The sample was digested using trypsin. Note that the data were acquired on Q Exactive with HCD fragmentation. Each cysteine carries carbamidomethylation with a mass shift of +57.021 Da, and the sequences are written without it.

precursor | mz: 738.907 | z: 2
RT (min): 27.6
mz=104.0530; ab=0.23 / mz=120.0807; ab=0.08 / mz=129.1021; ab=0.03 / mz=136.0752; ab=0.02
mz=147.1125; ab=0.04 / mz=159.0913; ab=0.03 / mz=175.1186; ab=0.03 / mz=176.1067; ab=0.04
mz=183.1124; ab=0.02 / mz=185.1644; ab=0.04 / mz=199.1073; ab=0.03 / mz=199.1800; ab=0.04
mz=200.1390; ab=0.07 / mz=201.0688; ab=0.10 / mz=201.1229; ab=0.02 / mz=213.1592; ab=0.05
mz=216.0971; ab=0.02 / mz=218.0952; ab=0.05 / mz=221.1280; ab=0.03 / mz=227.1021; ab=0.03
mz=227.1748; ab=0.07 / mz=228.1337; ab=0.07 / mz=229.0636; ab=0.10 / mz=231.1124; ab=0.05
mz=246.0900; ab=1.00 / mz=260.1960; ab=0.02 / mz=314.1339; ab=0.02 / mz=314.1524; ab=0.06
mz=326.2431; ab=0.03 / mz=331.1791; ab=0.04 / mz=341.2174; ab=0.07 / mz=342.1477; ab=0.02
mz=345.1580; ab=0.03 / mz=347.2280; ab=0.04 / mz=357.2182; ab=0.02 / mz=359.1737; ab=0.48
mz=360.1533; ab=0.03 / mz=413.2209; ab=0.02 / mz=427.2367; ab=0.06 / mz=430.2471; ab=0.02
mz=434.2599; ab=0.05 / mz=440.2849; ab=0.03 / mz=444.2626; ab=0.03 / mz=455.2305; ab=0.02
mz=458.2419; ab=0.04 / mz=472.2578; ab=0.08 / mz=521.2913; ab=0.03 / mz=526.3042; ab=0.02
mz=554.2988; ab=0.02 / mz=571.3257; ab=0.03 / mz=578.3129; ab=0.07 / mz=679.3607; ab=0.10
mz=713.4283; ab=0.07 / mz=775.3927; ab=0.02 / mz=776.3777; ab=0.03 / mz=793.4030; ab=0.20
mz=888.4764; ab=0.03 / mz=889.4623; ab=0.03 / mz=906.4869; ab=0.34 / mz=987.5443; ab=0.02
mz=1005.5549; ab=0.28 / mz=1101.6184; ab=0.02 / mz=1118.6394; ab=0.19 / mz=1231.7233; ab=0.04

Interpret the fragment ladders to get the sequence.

The precursor m/z of 738.907 at charge 2+ translates to a neutral mass of 1475.799 Da.

Beginning at water plus a proton (19.018), read the y ions from the C-terminus:
y1 147.1125: +128.0947 = K
y2 260.1960: +113.0835 = L/I
y3 347.2280: +87.0320 = S
y4 434.2599: +87.0319 = S
y5 521.2913: +87.0314 = S
y6 578.3129: +57.0216 = G
y7 679.3607: +101.0478 = T
y8 793.4030: +114.0423 = N
y9 906.4869: +113.0839 = L/I
y10 1005.5549: +99.0680 = V
y11 1118.6394: +113.0845 = L/I
y12 1231.7233: +113.0839 = L/I
MH+ minus the last y ion: 245.08 = a gap consistent with M + N

Reading from the N-terminal end, the b series starts at a proton (1.007):
b2 246.0900: +245.0827 = a gap consistent with M + N
b3 359.1737: +113.0837 = L/I
b4 472.2578: +113.0841 = L/I
b5 571.3257: +99.0679 = V

Putting the steps together: <gap 245.0827>LLVLNTGSSSLK. This is not a full sequence. Read L as L or I.

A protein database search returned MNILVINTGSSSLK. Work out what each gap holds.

MN weighs 245.083, for the gap of 245.0827.
The whole peptide comes to 1475.802 Da, against 1475.799 measured.

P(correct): 99%
Interpreted peaks:
mz,ion
147.1125,y(1)
260.1960,y(2)
347.2280,y(3)
434.2599,y(4)
521.2913,y(5)
578.3129,y(6)
679.3607,y(7)
793.4030,y(8)
906.4869,y(9)
1005.5549,y(10)
1118.6394,y(11)
1231.7233,y(12)
246.0900,b(2)
359.1737,b(3)
472.2578,b(4)
571.3257,b(5)
129.1021,y(1)-H2O
775.3927,y(8)-H2O
776.3777,y(8)-NH3
888.4764,y(9)-H2O
889.4623,y(9)-NH3
987.5443,y(10)-H2O
1101.6184,y(11)-NH3
229.0636,b(2)-NH3
342.1477,b(3)-NH3
455.2305,b(4)-NH3
554.2988,b(5)-NH3
218.0952,a(2)
331.1791,a(3)
444.2626,a(4)
183.1124,internal SL-H2O
185.1644,internal LV-CO
199.1800,internal IL-CO
200.1390,internal NI-CO
201.1229,internal SL
213.1592,internal LV
216.0971,internal NT
227.1748,internal IL
228.1337,internal NI
326.2431,internal ILV
341.2174,internal NIL
360.1533,internal NTGS
440.2849,internal NILV
104.0530,immonium M